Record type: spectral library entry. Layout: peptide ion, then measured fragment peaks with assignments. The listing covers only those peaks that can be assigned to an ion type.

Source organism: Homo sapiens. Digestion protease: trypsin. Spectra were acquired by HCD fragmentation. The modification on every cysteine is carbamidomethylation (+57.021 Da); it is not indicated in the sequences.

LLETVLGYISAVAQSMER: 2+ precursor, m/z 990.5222
102.056  11.2 (E immonium)
136.077  20.7 (Y immonium)
175.119  41.7 (y1)
304.164  6.0 (y2)
435.202  17.0 (y3)
522.231  38.9 (y4)
650.293  7.3 (y5)
721.335  66.0 (y6)
820.397  54.3 (y7)
891.437  42.8 (y8)
978.471  100.0 (y9)
1091.554  70.8 (y10)
1254.598  32.0 (y11)
1311.640  91.5 (y12)
1424.728  37.7 (y13)
Estimated confidence: probable

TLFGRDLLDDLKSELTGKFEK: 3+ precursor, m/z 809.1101
102.056  6.2 (E immonium)
120.082  54.5 (F immonium)
129.103  100.0 (y1-18)
130.087  12.3 (y1-17)
147.113  17.0 (y1)
187.145  33.3 (a2)
215.140  13.9 (b2)
258.146  10.4 (y2-18)
276.156  6.7 (y2)
423.226  12.4 (y3)
583.829  14.2 (y10^2)
640.372  14.5 (y11^2)
690.361  8.3 (b6)
709.391  18.5 (y6)
737.902  7.7 (b13^2)
738.408  8.0 (b13^2+i)
803.105  11.2 (precursor-18^3)
803.441  27.2 (b7)
916.535  9.7 (b8)
951.526  13.5 (y8)
1020.540  8.8 (y9-18)
1031.560  19.3 (b9)
1038.550  56.2 (y9)
1146.583  64.1 (b10)
1166.652  8.7 (y10)
1259.668  36.4 (b11)
Estimated confidence: secure

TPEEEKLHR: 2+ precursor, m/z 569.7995
102.056  10.0 (E immonium)
110.072  10.5 (H immonium)
112.087  5.8 (R-17 immonium)
158.092  4.8 (y1-17)
171.113  29.1 (a2)
175.120  54.7 (y1)
199.109  40.9 (b2)
227.104  20.9 (internal-PE)
259.092  5.0 (internal-EE)
310.141  11.6 (b3-18)
312.179  25.8 (y2)
328.153  8.2 (b3)
356.146  9.1 (internal-PEE)
397.221  7.0 (y6-18^2)
425.264  26.4 (y3)
457.196  7.4 (b4)
461.743  16.9 (y7-18^2)
470.751  14.3 (y7^2)
510.269  8.1 (y8-18^2)
510.764  6.1 (y8-17^2)
519.274  100.0 (y8^2)
553.360  30.3 (y4)
560.795  15.9 (precursor-18^2)
682.402  34.3 (y5)
793.438  7.0 (y6-18)
794.424  4.7 (y6-17)
811.445  62.8 (y6)
827.413  4.5 (b7)
922.474  10.0 (y7-18)
940.488  59.8 (y7)
1037.541  7.0 (y8)
Estimated confidence: secure

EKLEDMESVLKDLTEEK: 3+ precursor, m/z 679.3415
102.055  12.0 (a1)
104.053  4.9 (M immonium)
129.102  100.0 (y1-18)
130.086  12.2 (y1-17)
147.113  20.0 (y1)
201.123  17.5 (internal-DL-28)
215.139  7.1 (internal-LT)
229.119  6.6 (internal-DL)
240.134  55.8 (b2-18)
242.186  4.2 (internal-KL)
243.134  8.1 (internal-LE)
245.077  4.3 (internal-ED)
258.145  22.5 (b2)
276.156  18.4 (y2)
353.219  11.7 (b3-18)
358.161  8.2 (internal-LED)
371.229  13.2 (b3)
376.117  4.4 (internal-EDM)
387.188  3.8 (y3-18)
431.729  6.4 (y7^2)
482.262  5.1 (b4-18)
488.272  6.1 (y8^2)
506.247  8.2 (y4)
581.324  6.5 (y10^2)
597.288  5.2 (b5-18)
619.331  10.4 (y5)
636.329  9.7 (y16^3)
645.842  4.6 (y11^2)
673.338  32.7 (precursor-18^3)
711.365  12.0 (y12^2)
716.345  4.1 (y6-18)
734.357  22.8 (y6)
768.876  17.6 (y13^2)
824.395  6.0 (y14-18^2)
833.398  28.4 (y14^2)
857.374  4.2 (b7-18)
862.452  23.0 (y7)
871.932  3.7 (b15-18^2)
880.934  4.1 (b15^2)
889.940  42.4 (y15^2)
944.401  5.6 (b8-18)
962.413  3.3 (b8)
975.537  20.8 (y8)
1074.610  4.0 (y9)
1161.643  9.6 (y10)
1290.681  4.4 (y11)
Estimated confidence: secure

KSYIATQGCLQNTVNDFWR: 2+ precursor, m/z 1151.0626
101.072  11.1 (Q immonium)
120.082  19.2 (F immonium)
136.076  42.6 (Y immonium)
175.120  73.2 (y1)
216.137  13.0 (b2)
223.109  9.8 (internal-SY-28)
251.103  17.1 (internal-SY)
344.175  12.0 (y2-17)
361.199  17.4 (y2)
364.186  24.3 (internal-SYI)
464.291  49.6 (a4)
474.274  12.1 (b4-18)
492.285  21.0 (b4)
508.270  100.0 (y3)
535.323  16.0 (a5)
545.309  10.7 (b5-18)
563.320  30.8 (b5)
623.300  34.9 (y4)
646.362  11.3 (b6-18)
664.372  12.9 (b6)
737.340  65.6 (y5)
792.429  39.3 (b7)
836.409  49.4 (y6)
937.457  37.3 (y7)
1051.501  35.6 (y8)
1179.562  36.9 (y9)
1250.609  14.9 (b11)
1452.667  17.3 (y11)
1453.665  18.1 (y11+i)
1509.685  82.1 (y12)
1510.696  89.8 (y12+i)
1637.746  33.2 (y13)
1638.753  41.2 (y13+i)
1738.799  64.7 (y14)
1809.864  64.4 (y15)
Estimated confidence: secure